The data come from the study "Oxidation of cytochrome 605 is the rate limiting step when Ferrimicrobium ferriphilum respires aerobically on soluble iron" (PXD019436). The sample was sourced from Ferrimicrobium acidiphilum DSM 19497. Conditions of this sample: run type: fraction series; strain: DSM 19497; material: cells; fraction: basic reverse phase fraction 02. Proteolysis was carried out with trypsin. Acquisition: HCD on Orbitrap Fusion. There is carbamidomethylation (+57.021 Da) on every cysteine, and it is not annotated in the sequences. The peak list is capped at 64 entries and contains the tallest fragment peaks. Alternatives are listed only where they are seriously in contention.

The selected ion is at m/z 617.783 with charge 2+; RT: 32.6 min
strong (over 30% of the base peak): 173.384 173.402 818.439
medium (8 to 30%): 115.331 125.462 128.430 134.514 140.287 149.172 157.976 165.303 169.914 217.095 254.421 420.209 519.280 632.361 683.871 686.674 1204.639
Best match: DGDEWIVSGQ(+0.98)K
Probability correct: 85%
Other contenders: none of these (15%)
Modified residues: deamidation on Q10 | Chemical formula: C53H79N13O21 | Calculated mass: 1233.5513 Da | Cleavages seen: 4 of 10 | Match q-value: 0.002 | Measured neutral mass: 1233.551 Da
Ion assignments: 420.209 y4, 519.280 y5, 632.361 y6, 818.439 y7